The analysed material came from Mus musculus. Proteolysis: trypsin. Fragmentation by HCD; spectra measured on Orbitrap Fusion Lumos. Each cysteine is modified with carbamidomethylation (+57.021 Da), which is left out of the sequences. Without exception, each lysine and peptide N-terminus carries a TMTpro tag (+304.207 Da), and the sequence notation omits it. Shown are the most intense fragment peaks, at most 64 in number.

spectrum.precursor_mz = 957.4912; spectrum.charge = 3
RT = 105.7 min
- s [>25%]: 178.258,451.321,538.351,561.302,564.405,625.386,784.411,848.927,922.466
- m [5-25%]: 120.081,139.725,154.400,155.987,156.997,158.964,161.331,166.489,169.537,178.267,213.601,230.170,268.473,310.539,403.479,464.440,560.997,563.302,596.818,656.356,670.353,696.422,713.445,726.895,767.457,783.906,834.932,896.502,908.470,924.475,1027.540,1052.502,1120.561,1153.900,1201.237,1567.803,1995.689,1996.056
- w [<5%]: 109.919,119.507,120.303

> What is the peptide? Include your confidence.
VRGPEYDAFLDEFMEAASSK
Estimated confidence: high
Close rivals: none found

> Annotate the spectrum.
b11 2+ (784.411), b12 2+ (848.927), y1 (451.321), y3 (625.386), b13 2+ (922.466), y2 (538.351), b7 2+ (561.302), b10 2+ (726.895), y4 (696.422), b9 2+ (670.353), y5 (767.457), b8 2+ (596.818), b15 2+ (1052.502), y6 (896.502), immonium F (120.081), b11 (1567.803), y7 (1027.540)

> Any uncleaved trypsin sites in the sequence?
1; cleavage was missed after R2.